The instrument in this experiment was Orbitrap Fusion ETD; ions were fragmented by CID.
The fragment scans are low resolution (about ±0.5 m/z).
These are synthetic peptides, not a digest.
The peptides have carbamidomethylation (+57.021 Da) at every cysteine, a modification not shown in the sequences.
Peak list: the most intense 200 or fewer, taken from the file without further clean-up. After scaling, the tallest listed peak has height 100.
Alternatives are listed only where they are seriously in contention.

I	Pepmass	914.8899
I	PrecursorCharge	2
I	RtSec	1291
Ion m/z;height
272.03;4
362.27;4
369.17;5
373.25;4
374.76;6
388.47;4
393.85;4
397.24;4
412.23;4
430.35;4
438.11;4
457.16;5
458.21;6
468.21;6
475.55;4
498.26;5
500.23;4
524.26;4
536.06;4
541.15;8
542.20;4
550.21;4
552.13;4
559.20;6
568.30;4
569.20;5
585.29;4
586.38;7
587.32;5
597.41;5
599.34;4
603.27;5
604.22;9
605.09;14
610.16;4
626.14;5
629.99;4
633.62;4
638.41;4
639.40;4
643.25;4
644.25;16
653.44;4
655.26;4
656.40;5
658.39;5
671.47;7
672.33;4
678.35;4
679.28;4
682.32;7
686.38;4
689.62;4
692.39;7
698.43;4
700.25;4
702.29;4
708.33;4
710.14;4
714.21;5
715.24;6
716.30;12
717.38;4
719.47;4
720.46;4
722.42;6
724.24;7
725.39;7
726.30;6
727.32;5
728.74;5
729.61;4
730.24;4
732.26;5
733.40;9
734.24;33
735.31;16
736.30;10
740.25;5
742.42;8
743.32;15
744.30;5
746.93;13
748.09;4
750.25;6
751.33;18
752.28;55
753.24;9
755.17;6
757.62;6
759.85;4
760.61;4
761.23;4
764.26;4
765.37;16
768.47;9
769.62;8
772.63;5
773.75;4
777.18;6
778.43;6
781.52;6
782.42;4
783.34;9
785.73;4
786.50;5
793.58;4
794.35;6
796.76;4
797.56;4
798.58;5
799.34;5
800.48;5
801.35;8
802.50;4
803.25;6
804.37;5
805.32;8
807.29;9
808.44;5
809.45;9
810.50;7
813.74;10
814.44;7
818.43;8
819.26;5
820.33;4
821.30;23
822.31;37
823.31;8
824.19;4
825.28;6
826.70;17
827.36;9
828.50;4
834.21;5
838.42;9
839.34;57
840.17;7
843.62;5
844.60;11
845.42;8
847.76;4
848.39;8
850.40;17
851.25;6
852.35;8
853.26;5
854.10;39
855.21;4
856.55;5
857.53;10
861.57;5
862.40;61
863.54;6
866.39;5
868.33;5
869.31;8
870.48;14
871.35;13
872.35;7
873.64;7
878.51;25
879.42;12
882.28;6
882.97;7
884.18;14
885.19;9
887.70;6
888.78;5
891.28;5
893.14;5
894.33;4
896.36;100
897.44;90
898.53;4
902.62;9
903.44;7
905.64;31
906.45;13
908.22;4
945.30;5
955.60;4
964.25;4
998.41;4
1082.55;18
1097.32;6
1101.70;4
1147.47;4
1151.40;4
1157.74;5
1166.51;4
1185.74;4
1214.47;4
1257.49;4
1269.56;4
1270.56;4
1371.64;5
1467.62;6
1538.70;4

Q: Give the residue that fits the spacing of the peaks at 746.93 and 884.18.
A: For a gap of 137.25, the match is histidine (H), with residue mass 137.06.

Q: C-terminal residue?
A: Residue: serine (S).

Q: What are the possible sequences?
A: NTLENCVNHPCQANAS
Conf.: very strong

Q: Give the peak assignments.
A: 746.93 (y7+); 884.18 (y8+ +H); 1097.32 (y10+ +VN); 807.29 (y14++); 458.21 (b4+); 732.26 (b6+ +NC); 945.30 (b8+ +VN); 1082.55 (b9+ +H); 1467.62 (b12+ +PCQ); 734.24 (b12++); 826.70 (b14++ +AN); 862.40 (b15++ +A); 714.21 (b6-H2O+); 803.25 (a7+); 905.64 (p-H2O++); 748.09 (y7+ 13C); 885.19 (y8+ 13C)

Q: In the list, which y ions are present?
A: y7, y8, y10 and y14.

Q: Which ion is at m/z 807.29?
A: Peak at m/z 807.29, assigned y14++: the last 14 residues (LENCVNHPCQANAS), charge 2+.

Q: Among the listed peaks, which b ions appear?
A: b4, b6, b8, b9, b12, b14 and b15.